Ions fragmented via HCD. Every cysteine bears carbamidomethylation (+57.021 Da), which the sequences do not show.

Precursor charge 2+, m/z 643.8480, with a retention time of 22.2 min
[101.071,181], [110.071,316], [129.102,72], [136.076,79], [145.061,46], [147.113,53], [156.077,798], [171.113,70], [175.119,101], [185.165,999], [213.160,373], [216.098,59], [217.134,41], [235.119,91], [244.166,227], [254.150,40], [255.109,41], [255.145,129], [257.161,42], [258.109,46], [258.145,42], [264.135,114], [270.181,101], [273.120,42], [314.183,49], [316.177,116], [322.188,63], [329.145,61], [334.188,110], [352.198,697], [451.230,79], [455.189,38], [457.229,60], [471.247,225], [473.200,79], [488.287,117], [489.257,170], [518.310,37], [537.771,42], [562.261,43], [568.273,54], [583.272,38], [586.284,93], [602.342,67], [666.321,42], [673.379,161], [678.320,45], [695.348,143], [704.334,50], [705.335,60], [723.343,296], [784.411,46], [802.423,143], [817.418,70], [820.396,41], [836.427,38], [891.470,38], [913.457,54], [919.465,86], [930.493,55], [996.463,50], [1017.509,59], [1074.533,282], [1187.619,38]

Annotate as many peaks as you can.
mz,ion
156.077,y1
255.145,y2
352.198,y3
489.257,y4
602.342,y5
673.379,y6
802.423,y7
1017.509,y9
1074.533,y10
537.771,y10(2+)
1187.619,y11
213.160,b2
270.181,b3
334.188,y3-H2O
471.247,y4-H2O
784.411,y7-H2O
913.457,y8-NH3
457.229,y8-NH3(2+)
185.165,a2
145.061,int. GS
171.113,int. LG
216.098,int. SQ
235.119,int. HP
255.109,int. GSQ-H2O
258.109,int. QE
258.145,int. LGS
273.120,int. GSQ
322.188,int. ALH
329.145,int. QEA
451.230,int. EALH
101.071,immonium Q
110.071,immonium H

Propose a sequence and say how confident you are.
VLGSQEALHPVH [0.99]

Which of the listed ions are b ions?
b2 and b3.

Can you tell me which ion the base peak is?
m/z 185.165 is a2: the first 2 residues (VL), charge 1+, minus CO.

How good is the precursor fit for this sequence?
The calculated m/z equals 643.8462; accordingly, the error equals +2.8 ppm.

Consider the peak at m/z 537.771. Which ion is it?
m/z 537.771: y10(2+), the last 10 residues (GSQEALHPVH), charge 2+.